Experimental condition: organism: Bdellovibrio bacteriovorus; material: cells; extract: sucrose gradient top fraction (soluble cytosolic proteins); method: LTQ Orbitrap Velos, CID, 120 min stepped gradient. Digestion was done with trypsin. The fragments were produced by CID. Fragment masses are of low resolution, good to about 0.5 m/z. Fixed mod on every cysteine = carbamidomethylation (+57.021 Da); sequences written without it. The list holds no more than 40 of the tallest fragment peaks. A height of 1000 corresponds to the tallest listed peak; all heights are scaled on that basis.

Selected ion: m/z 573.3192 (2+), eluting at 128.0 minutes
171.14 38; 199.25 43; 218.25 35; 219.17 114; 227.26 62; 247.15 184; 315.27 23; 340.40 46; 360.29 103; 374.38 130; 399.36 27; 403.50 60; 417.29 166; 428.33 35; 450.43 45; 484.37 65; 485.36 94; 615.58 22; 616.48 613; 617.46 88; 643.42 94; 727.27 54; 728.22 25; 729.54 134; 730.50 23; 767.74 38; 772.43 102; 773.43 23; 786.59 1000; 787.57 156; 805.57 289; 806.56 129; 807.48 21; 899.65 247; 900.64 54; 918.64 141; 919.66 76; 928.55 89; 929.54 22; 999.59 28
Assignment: DMIGILEGVAK (confident)
Modifications: none
Chemical formula: C50H88N12O16S
Calculated monoisotopic mass: 1144.6162 Da
Bonds covered: 8 of 10
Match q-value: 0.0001
What each peak is: 218.25 (y2), 219.17 (a2), 247.15 (b2), 360.29 (b3), 374.38 (y4), 399.36 (b4-H2O), 417.29 (b4), 450.43 (y9++), 485.36 (y5-H2O), 616.48 (y6), 617.46 (y6 isotope), 643.42 (b6), 729.54 (y7), 730.50 (y7 isotope), 772.43 (b7), 773.43 (b7 isotope), 786.59 (y8), 787.57 (y8 isotope), 899.65 (y9), 928.55 (b9), 929.54 (b9 isotope), 999.59 (b10)